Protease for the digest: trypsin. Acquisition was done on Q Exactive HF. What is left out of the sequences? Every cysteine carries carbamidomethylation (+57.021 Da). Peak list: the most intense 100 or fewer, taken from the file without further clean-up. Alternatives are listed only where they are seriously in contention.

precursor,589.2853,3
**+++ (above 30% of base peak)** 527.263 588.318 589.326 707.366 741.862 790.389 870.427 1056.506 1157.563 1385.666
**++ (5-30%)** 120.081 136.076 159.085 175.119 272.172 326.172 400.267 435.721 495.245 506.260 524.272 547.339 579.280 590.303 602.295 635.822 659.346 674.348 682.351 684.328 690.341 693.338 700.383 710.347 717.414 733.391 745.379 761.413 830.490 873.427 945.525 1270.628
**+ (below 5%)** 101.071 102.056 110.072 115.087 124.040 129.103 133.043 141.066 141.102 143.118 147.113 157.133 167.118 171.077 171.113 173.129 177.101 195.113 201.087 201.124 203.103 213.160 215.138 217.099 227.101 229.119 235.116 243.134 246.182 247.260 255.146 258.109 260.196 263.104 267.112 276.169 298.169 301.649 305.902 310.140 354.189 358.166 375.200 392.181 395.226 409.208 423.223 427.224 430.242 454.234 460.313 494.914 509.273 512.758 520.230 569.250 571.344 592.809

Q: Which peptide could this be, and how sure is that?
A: GEPPDLTWYCFKPR, 0.99

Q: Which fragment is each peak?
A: E immonium at 102.056, F immonium at 120.081, C(cam) immonium at 133.043, Y immonium at 136.076, internal PP-CO at 167.118, y1 at 175.119, internal PP at 195.113, internal DL-CO at 201.124, internal LT at 215.138, internal EP at 227.101, internal DL at 229.119, y2-NH3 at 255.146, y2 at 272.172, internal FK at 276.169, internal PPD at 310.140, internal PDL at 326.172, y5 2+ at 354.189, y3 at 400.267, internal PPDL at 423.223, y6 2+ at 435.721, y11 3+ at 494.914, y11 3+ iso1 at 495.245, internal PPDLT at 524.272, y12 3+ at 527.263, y4 at 547.339, y8 2+ at 579.280, y9 2+ at 635.822, y10-H2O 2+ at 684.328, y5-NH3 at 690.341, y10 2+ at 693.338, y5 at 707.366, internal PPDLTW at 710.347, y11 2+ at 741.862, y12 2+ at 790.389, y6 at 870.427, y7 at 1056.506, y8 at 1157.563, y9 at 1270.628, y10 at 1385.666